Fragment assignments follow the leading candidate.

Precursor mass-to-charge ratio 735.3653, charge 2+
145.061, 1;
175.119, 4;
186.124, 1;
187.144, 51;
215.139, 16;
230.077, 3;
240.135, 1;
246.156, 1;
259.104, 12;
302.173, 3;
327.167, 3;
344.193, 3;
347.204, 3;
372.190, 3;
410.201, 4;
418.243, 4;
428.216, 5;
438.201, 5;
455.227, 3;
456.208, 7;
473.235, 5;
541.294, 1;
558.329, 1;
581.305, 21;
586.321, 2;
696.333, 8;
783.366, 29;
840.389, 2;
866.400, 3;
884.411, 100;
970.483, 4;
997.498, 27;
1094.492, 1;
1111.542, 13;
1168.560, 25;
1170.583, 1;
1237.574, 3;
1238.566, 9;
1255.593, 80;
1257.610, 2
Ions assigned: 145.061 int SG, 175.119 y1, 187.144 a2, 215.139 b2, 246.156 y2, 259.104 int SGN, 302.173 b3, 347.204 y3, 372.190 int LSGN, 418.243 y4, 455.227 b5-H2O, 456.208 b5-NH3, 473.235 b5, 558.329 a6, 581.305 y5, 586.321 b6, 696.333 y6, 783.366 y7, 866.400 y8-H2O, 884.411 y8, 997.498 y9, 1111.542 y10, 1168.560 y11, 1237.574 y12-H2O, 1238.566 y12-NH3, 1255.593 y12
Ranked matches:
* TLSGNITSDYATAR (firm, 99%)
Molecular formula: C61H100N18O24 | Monoisotopic mass: 1468.7158 Da | Precursor error: +0.2 ppm | Backbone bonds with an ion: 12 of 13 | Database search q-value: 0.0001 | Observed mass: 1468.716 Da | Stretches of unproven order: T1-L2

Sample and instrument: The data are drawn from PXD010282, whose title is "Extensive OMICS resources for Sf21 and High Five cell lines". Organisms in this study: Spodoptera frugiperda and Trichoplusia ni. Experimental condition: strain: High Five; material: cells; extract: tryptic peptides, high pH reversed-phase prefractionated; method: MaxQuant Andromeda peak list, HCD FTMS. Proteolytic enzyme: trypsin. Peaks come from MaxQuant's processed lists, in which most multiply charged fragments are given as 1+.